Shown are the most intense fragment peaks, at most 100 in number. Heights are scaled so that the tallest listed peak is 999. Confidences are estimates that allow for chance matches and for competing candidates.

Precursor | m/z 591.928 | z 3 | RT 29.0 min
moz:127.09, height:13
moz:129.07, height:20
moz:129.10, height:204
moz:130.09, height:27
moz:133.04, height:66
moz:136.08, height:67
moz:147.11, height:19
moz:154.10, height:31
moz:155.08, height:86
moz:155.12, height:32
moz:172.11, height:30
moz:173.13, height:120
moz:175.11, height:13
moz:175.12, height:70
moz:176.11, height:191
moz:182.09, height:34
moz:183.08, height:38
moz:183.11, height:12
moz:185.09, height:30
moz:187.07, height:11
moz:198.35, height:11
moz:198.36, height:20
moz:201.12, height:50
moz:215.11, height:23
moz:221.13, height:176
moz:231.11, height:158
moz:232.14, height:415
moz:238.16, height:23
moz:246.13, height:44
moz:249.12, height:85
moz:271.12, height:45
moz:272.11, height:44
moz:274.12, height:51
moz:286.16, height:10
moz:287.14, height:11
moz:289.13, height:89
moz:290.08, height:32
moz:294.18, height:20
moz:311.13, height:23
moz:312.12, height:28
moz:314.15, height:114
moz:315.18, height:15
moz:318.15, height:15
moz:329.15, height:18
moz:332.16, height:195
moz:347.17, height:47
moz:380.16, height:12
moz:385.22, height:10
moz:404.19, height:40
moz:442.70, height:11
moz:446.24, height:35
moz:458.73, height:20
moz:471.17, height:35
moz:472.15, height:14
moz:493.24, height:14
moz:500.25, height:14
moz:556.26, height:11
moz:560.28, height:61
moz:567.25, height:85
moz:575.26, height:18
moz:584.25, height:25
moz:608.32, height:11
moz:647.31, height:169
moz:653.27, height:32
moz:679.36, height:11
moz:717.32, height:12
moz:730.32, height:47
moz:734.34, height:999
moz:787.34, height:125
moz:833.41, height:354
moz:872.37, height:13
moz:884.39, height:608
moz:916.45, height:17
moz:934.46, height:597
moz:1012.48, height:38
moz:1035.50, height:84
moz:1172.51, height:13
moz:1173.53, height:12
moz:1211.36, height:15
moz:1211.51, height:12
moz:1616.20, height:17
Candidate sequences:
  QAEC(+57.02)IC(+57.02)KPGYYGDGR, 99%
PTMs: carbamidomethylation on C4 and carbamidomethylation on C6
Backbone bonds with an ion: 11 of 14
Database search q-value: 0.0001
Species: Schistosoma mansoni
Neutral mass: 1772.762 Da
Peak annotations: y1 = 175.12, y2 = 232.14, y3 = 347.17, y4 = 404.19, y5 = 567.25, y6 = 730.32, y7 = 787.34, y8 = 884.39, y8^2+ = 442.70, y9 = 1012.48, y10 = 1172.51, b3 = 329.15, y2-NH3 = 215.11, b2-H2O = 182.09, b2-NH3 = 183.08, b3-H2O = 311.13, b3-NH3 = 312.12, b4-H2O = 471.17, b4-NH3 = 472.15, b5-H2O = 584.25, b7-H2O = 872.37, a2 = 172.11, int PGY = 318.15, C(cam) immonium = 133.04, Y immonium = 136.08
Probably co-isolated: FTTVSSNVDGR [z=2] - b2 = 249.12, y4 = 446.24, y5 = 560.28, y6 = 647.31, y7 = 734.34, y8 = 833.41, y9 = 934.46, y10 = 1035.50

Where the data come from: Organism: Schistosoma mansoni. Experimental condition: material: esophageal fragment; time: adult, 45 days after mouse infection. Enzyme used for proteolysis: trypsin.